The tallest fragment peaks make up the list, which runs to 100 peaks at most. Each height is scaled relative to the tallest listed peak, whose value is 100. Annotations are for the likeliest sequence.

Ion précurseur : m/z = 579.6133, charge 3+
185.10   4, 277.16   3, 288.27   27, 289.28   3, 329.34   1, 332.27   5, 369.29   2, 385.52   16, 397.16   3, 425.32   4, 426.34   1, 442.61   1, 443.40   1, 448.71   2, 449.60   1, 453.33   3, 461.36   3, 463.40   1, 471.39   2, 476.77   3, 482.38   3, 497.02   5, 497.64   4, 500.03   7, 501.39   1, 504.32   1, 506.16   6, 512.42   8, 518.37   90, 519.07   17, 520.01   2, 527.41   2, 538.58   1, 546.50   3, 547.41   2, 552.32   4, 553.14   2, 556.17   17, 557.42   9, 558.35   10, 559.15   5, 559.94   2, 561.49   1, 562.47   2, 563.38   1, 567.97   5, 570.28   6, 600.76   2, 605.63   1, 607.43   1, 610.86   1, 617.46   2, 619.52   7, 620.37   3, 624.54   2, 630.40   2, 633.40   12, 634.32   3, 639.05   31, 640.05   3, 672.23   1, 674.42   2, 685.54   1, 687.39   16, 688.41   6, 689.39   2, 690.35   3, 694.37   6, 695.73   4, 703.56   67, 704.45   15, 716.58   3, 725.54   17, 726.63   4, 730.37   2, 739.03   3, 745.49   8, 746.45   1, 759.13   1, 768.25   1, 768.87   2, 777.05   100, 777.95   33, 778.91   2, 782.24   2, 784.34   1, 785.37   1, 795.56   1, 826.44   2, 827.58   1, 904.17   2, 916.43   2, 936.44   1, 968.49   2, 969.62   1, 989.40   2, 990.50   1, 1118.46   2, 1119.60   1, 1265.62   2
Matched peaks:
288.27  y2 +LR
385.52  y6^2
557.42  y9^2 +DND
639.05  y10^2 +Y
703.56  y11^2 +E
777.05  y12^2 +M[+15.9949]
518.37  y12^3
556.17  y13^3 +L
185.10  b2 +AL
332.27  b3 +M[+15.9949]
461.36  b4 +E
619.52  b10^2
725.54  b12^2 +PD
512.42  y12-H2O^3
Rank 1: ALM[+15.9949]EYDNDLRPDLR
Reliability: 99%
Modifications: oxidation on M3
Formula: C73H117N21O26S
Calculated mass: 1735.8199 Da
Precursor mass error: -1.1 ppm
Backbone bonds with an ion: 8 of 13
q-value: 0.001

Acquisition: Organisms in this study: Bathymodiolus thermophilus and Bathymodiolus azoricus. Recorded for this sample: material: gill tissue. Cleaved with trypsin. The fragment scans are low resolution (about ±0.5 m/z).